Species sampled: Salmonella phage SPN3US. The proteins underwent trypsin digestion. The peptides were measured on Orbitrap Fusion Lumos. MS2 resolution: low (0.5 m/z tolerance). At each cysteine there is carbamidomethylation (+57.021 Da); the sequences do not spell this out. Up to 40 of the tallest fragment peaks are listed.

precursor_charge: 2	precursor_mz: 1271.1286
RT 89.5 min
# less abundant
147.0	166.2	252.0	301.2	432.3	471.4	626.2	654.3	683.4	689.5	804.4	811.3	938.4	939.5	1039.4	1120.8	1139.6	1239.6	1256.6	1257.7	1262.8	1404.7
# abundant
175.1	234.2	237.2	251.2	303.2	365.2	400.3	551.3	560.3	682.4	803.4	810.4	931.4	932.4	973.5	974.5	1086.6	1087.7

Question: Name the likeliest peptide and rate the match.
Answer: IHNGEMQQTVFGILGINEQEQR - near certain, 99%

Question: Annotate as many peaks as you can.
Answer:
y1	175.1
b2	251.2
y2	303.2
b3	365.2
y3	432.3
b5	551.3
y4	560.3
a6	654.3
b6	682.4
b6 13C	683.4
y5	689.5
y6	803.4
y6 13C	804.4
b7	810.4
b7 13C	811.3
b8	938.4
y8	973.5
y8 13C	974.5
b9	1039.4
y9	1086.6
y9 13C	1087.7
y11-NH3	1239.6
y11	1256.6
y11 13C	1257.7

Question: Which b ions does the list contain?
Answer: b2, b3, b5, b6, b7, b8 and b9.

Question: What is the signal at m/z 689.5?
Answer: What appears at m/z 689.5 is y5, namely the last 5 residues (EQEQR), charge 1+.